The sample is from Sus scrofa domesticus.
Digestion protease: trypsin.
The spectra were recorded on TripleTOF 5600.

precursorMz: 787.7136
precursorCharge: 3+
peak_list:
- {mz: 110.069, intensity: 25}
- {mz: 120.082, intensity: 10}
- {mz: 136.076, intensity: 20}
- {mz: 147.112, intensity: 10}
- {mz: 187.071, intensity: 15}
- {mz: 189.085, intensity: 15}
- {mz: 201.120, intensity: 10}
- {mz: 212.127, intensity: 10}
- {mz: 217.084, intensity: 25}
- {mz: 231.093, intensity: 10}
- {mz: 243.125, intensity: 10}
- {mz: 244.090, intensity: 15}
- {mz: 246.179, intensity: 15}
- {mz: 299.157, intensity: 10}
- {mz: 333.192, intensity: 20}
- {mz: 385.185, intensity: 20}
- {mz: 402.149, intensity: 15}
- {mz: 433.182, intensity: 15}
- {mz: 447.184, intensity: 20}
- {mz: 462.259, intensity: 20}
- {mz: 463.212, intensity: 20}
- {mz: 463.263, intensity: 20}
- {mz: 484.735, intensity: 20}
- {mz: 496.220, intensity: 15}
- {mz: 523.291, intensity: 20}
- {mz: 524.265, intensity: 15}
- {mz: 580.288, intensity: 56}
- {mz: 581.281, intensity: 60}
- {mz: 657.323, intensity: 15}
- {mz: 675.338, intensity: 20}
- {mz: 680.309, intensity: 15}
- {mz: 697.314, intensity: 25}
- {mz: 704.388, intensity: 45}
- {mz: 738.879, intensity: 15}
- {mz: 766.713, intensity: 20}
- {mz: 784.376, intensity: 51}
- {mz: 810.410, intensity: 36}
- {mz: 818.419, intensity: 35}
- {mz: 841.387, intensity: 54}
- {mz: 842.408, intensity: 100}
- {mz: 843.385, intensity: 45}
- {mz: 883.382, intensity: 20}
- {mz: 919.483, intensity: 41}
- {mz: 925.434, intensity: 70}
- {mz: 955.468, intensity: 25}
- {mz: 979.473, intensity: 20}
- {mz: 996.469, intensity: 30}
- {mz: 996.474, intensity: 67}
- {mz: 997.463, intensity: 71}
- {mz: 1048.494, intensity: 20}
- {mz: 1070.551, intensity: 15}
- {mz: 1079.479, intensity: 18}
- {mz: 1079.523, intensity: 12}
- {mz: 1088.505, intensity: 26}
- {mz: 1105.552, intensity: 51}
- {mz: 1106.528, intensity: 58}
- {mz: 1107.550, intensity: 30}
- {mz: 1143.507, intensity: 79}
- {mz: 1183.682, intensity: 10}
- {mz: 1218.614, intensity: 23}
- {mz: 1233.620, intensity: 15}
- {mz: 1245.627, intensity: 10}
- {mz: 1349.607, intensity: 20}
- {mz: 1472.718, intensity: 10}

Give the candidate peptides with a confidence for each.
{"SEITHELDAM(+15.99)IGETNELTDVK": 0.90}

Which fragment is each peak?
* 147.112 = y1
* 246.179 = y2
* 462.259 = y4
* 704.388 = y6
* 818.419 = y7
* 919.483 = y8
* 1105.552 = y10
* 1218.614 = y11
* 217.084 = b2
* 697.314 = b6
* 810.410 = b7
* 925.434 = b8
* 463.212 = b8 2+
* 996.469 = b9
* 1143.507 = b10
* 657.323 = b12 2+
* 1088.505 = y10-NH3
* 189.085 = a2
* 110.069 = immonium H

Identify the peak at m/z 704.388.
At m/z 704.388: y6, corresponding to the last 6 residues (ELTDVK), charge 1+.